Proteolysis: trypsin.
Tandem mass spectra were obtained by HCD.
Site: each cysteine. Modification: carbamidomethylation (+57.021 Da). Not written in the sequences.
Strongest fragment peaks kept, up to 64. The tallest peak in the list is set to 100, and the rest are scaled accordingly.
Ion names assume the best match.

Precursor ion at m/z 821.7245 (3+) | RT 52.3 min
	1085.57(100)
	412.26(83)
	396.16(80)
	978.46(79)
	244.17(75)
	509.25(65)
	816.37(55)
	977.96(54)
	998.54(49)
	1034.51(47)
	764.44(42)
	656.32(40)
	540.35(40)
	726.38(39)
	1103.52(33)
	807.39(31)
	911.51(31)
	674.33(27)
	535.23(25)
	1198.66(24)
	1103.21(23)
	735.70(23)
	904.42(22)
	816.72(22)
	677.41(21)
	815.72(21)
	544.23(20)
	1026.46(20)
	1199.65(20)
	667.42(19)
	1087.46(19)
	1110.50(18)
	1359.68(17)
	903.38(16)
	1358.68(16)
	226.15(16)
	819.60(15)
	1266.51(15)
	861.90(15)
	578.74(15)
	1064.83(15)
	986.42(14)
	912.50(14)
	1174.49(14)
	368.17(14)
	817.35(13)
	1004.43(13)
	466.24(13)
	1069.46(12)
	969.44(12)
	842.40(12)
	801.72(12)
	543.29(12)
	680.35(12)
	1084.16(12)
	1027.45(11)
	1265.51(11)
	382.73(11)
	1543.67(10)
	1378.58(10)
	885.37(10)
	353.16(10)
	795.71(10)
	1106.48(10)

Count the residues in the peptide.
22 residues.

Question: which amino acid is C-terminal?
It is lysine (K).

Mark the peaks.
244.17 y2 +PK, 412.26 y4 +PA, 540.35 y5 +K, 677.41 y6 +H, 764.44 y7 +S, 382.73 y7^2, 911.51 y8 +F, 998.54 y9 +S, 1085.57 y10 +S, 543.29 y10^2, 1198.66 y11 +L, 1358.68 y12 +C, 904.42 y16^2, 977.96 y17^2 +F, 1034.51 y18^2 +L, 735.70 y19^3 +H, 396.16 b4, 509.25 b5 +L, 656.32 b6 +F, 903.38 b8 +CS, 1004.43 b9 +T, 1265.51 b11 +TC, 1378.58 b12 +L, 1026.46 b18^2, 1110.50 b20^2 +PA, 226.15 y2-H2O, 969.44 y17-NH3^2, 885.37 b8-H2O, 986.42 b9-H2O, 1087.46 b10-H2O, 544.23 b10-H2O^2, 368.17 a4, 815.72 p-H2O^3, 978.46 y17^2 13C, 1266.51 b11 13C, 1359.68 y12 13C

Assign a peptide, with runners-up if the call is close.
[+43.0058]-GSAHLFCSTTCLSSFSHKPAPK - 99%